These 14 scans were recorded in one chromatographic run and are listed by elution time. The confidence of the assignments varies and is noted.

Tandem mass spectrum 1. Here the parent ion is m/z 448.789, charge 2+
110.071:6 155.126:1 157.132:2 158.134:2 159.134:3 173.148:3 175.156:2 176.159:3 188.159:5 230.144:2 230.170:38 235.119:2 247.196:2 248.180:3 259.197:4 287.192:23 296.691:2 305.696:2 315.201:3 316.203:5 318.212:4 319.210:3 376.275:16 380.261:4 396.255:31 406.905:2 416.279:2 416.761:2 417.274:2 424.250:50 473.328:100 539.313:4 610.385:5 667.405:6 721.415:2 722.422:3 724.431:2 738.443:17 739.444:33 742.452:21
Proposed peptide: unassigned
Observed mass: 895.563 Da

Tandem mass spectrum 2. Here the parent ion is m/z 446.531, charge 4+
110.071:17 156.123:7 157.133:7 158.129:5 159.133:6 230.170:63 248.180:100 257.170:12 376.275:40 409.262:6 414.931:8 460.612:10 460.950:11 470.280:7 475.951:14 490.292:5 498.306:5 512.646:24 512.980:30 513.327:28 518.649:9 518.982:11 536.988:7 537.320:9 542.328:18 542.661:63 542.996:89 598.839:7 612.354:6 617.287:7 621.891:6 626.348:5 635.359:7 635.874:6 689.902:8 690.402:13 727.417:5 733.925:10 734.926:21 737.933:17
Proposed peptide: no peptide assigned
Observed mass: 1782.095 Da

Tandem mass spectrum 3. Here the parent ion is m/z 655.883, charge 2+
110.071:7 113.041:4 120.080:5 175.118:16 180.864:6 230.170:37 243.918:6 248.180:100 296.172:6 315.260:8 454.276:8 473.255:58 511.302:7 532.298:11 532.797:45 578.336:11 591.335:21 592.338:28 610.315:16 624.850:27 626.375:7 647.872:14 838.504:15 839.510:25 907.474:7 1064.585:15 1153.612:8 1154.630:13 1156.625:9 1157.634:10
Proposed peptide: no confident match
Observed mass: 1309.751 Da

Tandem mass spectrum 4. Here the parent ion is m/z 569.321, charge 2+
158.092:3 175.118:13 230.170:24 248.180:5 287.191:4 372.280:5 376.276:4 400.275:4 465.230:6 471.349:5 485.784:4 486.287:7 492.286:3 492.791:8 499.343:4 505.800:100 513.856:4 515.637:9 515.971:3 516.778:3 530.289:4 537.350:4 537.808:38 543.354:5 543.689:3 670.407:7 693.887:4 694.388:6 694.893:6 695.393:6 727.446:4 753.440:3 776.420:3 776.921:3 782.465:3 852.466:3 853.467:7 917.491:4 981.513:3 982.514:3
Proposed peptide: none found
Observed mass: 1136.627 Da

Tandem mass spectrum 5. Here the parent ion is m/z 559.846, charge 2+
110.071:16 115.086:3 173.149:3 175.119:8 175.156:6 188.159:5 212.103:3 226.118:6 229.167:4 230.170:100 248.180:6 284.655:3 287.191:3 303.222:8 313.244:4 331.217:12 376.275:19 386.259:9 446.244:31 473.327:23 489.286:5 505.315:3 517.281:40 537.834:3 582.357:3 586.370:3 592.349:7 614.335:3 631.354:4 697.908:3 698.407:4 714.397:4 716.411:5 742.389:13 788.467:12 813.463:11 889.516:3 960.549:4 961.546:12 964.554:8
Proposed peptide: no reliable match
Observed mass: 1117.677 Da

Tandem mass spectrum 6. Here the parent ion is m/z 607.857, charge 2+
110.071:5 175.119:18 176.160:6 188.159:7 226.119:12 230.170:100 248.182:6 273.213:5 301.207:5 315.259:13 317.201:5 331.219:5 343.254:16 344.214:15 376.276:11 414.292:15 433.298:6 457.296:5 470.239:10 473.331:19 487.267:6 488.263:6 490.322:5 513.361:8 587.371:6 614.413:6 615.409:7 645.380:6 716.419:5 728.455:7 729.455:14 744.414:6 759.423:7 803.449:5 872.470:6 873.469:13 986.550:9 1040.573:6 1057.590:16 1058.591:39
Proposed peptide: [TMT6plex]-LAVTNPQSR, probability 80%
Observed mass: 1213.699 Da
Ion assignments:
175.119: y1
230.170: cleaved tag
315.259: a1
343.254: b1
414.292: b2
470.239: y4-NH3
487.267: y4
513.361: b3
614.413: b4
728.455: b5
872.470: y8

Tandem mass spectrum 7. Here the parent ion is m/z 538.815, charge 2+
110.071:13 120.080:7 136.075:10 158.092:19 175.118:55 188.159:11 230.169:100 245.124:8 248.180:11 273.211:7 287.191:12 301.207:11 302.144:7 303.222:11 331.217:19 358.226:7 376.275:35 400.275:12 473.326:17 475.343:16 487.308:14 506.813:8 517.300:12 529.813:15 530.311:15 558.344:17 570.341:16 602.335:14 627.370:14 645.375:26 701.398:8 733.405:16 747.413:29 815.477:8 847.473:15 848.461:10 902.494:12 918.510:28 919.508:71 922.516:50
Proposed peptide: [TMT6plex]-GSLASLGSR, probability 90%
PTMs: a TMT 6/10/11-plex tag on the N-terminus | Cleavages seen: 6 of 8 | Observed mass: 1075.615 Da | Order not fixed by the main ion series: S2-L3, L6-G7
Ion assignments:
158.092: y1-NH3
175.118: y1
230.169: cleaved tag
245.124: y2-NH3
287.191: b1
302.144: y3-NH3
487.308: b3
529.813: prec-H2O^2
530.311: prec-H2O^2+i
558.344: b4
627.370: b5-H2O
645.375: b5
815.477: b7

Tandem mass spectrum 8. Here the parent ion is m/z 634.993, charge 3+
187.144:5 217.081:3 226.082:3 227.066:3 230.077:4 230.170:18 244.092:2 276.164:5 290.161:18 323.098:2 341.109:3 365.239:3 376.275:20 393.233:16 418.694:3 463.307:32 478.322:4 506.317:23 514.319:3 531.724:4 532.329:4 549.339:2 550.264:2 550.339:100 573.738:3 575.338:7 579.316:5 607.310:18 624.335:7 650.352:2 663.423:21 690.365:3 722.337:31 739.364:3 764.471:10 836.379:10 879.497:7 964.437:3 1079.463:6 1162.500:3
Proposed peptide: none found
Observed mass: 1901.957 Da

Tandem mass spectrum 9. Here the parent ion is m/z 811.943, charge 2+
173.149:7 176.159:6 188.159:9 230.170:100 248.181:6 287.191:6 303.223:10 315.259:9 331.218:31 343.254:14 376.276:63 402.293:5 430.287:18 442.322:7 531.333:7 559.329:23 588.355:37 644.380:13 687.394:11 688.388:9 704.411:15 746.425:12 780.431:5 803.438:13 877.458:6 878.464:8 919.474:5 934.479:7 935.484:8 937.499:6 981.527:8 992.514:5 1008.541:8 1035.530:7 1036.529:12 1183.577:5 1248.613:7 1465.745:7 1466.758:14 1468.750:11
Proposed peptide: no peptide assigned
Observed mass: 1621.871 Da

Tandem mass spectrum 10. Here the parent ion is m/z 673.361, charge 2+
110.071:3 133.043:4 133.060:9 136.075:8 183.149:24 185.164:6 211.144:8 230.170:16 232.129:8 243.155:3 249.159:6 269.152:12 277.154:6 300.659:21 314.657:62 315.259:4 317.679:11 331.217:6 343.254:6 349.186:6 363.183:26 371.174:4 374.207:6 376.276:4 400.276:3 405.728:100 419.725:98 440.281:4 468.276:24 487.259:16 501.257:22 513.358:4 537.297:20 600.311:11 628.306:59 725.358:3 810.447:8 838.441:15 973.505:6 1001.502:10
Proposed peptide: no peptide assigned
Observed mass: 1344.707 Da

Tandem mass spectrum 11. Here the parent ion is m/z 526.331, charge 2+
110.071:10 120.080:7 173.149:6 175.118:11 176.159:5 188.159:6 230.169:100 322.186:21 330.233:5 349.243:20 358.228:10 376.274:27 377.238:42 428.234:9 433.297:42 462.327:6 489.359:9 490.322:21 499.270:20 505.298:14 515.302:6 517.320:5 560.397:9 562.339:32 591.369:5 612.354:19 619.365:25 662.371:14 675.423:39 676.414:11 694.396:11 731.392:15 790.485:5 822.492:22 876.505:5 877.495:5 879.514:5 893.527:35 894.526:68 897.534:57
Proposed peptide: no reliable match
Observed mass: 1050.647 Da

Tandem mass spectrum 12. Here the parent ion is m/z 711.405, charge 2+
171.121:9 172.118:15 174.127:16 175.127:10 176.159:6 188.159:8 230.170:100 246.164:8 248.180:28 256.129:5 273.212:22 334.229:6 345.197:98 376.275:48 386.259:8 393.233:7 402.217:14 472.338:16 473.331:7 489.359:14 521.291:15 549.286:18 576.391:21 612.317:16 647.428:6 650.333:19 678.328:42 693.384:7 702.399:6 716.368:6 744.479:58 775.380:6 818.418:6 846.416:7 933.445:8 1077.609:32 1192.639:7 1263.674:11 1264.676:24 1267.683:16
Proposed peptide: unknown
Observed mass: 1420.795 Da

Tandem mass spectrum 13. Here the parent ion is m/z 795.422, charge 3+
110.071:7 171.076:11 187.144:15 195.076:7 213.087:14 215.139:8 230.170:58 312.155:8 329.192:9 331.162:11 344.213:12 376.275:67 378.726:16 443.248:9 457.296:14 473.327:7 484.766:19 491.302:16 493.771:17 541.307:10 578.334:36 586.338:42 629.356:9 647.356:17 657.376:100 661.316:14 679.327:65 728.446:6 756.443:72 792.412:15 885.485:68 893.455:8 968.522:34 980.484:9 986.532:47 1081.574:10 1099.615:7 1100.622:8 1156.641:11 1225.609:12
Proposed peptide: no confident match
Observed mass: 2383.244 Da

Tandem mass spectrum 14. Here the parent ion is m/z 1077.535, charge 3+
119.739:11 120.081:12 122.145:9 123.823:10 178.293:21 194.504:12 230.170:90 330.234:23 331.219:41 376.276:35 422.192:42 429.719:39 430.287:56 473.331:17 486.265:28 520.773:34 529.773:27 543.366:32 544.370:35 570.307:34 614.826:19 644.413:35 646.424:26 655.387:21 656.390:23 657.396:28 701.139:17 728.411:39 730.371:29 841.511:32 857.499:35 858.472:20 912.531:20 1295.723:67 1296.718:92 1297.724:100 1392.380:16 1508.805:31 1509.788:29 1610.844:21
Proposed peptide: none found
Observed mass: 3229.583 Da

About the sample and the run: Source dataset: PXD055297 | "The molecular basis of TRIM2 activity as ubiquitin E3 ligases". Organisms in this study: Homo sapiens and Mus musculus. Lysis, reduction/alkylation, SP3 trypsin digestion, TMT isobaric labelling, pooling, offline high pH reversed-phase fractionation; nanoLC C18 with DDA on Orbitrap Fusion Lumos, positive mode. The sample: method: TMT isobaric labelling, high pH reversed-phase fractionation, nanoLC-MS/MS DDA; fraction: fraction 11. enzyme=trypsin. How were the ions fragmented? By HCD.